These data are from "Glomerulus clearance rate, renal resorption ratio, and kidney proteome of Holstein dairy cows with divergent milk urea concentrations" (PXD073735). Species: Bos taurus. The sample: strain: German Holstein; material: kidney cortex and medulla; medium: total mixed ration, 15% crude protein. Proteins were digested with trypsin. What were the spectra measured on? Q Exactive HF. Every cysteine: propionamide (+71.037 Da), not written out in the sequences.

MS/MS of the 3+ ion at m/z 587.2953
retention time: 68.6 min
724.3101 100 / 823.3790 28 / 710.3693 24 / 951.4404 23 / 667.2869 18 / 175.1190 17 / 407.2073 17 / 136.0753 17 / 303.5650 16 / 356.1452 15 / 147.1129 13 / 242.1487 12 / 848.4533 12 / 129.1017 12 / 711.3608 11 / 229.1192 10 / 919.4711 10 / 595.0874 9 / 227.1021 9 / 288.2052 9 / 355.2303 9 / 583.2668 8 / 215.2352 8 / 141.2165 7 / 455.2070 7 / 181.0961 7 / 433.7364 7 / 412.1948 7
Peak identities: 175.1190 = y1, 407.2073 = y3, 667.2869 = y5, 724.3101 = y6, 823.3790 = y7, 412.1948 = y7++, 951.4404 = y9, 242.1487 = b2, 355.2303 = b3, 710.3693 = b6, 848.4533 = b8-H2O, 919.4711 = b9-H2O, 227.1021 = int. PE, 229.1192 = int. EV, 356.1452 = int. PEE, 583.2668 = int. PEEVGA
Proposed sequence: QLLPEEVGAVGMETMR (0.99)
Modifications: none; Formula: C74H126N20O25S2; Explained intensity: 72%; Bond coverage: 9 of 15; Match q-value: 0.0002; Neutral mass: 1758.864 Da